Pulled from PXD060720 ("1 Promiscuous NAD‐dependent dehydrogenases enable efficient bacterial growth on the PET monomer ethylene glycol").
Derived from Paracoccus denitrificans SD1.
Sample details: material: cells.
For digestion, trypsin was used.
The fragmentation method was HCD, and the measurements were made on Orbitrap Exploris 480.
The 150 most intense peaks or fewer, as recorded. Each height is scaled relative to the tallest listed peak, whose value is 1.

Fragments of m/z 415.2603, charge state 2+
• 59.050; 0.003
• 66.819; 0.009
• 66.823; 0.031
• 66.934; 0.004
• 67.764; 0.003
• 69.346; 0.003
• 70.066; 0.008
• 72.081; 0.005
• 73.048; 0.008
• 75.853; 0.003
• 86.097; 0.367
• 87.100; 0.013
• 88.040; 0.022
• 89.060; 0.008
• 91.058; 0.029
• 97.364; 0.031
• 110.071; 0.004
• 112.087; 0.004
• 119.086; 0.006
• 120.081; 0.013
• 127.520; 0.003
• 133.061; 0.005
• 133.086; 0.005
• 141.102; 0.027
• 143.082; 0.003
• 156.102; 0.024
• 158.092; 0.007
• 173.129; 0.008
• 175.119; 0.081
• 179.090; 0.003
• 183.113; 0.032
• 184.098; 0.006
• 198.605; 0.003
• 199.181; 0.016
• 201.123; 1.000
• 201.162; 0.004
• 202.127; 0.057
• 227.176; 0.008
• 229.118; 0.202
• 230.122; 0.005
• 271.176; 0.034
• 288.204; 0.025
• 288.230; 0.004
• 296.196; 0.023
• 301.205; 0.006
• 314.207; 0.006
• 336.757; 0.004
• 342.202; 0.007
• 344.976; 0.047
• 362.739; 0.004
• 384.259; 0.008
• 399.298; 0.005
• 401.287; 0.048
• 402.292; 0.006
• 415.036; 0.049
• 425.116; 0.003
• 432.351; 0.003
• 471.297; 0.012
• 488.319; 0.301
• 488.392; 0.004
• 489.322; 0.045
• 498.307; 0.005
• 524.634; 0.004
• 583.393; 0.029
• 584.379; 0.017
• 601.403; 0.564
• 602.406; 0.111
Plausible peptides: {"DILSLIR": "99%"}
Chemical formula: C37H68N10O11; Error: -1.0 ppm; Share of listed intensity explained: 87%; Protein: Methylmalonyl-CoA mutase (Pden_3681, A1B8A4); Organism: Paracoccus denitrificans; Precursor neutral mass: 828.506 Da
Fragment assignments:
Imm-L/I 86.097
Imm-L/I isotope 87.100
a1 88.040
Imm-R-NH3 112.087
y1-NH3 158.092
y1 175.119
IL-CO internal 199.181
a2 201.123
a2 isotope 202.127
IL internal 227.176
b2 229.118
b2 isotope 230.122
y2-NH3 271.176
y2 288.204
y5++ 301.205
a3 314.207
b3 342.202
y3-NH3 384.259
y3 401.287
y3 isotope 402.292
y4-NH3 471.297
y4 488.319
y4 isotope 489.322
y5-H2O 583.393
y5-NH3 584.379
y5 601.403
y5 isotope 602.406